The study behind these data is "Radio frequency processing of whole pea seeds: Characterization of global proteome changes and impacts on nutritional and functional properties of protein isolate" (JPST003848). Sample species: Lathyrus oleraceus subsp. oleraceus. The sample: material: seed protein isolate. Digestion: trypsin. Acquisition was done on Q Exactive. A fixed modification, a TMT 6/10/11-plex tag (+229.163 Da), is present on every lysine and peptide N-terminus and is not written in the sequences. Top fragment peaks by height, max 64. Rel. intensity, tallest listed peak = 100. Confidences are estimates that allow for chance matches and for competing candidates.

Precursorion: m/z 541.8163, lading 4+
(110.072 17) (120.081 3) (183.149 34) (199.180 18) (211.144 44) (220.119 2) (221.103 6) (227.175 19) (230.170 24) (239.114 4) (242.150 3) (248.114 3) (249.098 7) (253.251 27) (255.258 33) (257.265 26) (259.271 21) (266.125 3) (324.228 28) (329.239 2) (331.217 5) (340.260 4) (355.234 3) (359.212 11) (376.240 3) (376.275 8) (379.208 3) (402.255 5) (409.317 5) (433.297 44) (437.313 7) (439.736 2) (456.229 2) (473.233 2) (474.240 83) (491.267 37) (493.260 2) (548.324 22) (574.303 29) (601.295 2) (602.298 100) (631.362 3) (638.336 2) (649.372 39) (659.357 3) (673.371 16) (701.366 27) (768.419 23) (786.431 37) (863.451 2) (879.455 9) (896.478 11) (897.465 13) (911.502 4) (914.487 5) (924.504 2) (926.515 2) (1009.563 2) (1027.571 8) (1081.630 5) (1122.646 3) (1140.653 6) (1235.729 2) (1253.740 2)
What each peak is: b3 at 602.298, b2 at 474.240, y2 at 433.297, int(PL) at 211.144, y4 at 649.372, y5 at 786.431, int(PL-28) at 183.149, a3 at 574.303, int(PLI) at 324.228, b4 at 701.366, tag ion at 230.170, y5-18 at 768.419, y3 at 548.324, int(LI) at 227.175, int(LI-28) at 199.180, imm(H) at 110.072, a4 at 673.371, y6-17 at 897.465, y6-18 at 896.478, b1 at 359.212, y7 at 1027.571, y1 at 376.275, int(PLII) at 437.313, y8 at 1140.653, int(HT-18) at 221.103, y6 at 914.487, a1 at 331.217, int(LII) at 340.260, b6 at 911.502, int(HT) at 239.114, y4-18 at 631.362, y8-18 at 1122.646, int(IQH) at 379.208, int(IQ) at 242.150, int(IIQ) at 355.234, int(QH) at 266.125, y7-18 at 1009.563, y9 at 1253.740, b2-18 at 456.229, y9-18 at 1235.729
Putative peptide: EDQVPLIIIQHTDGK
Probability correct: 99%
PTMs: only the fixed ones; Elemental formula: C91[13C]8H164N22[15N]2O29; Theoretical neutral mass: 2163.2305 Da; Matched intensity: 78%; Bonds covered: 13 of 14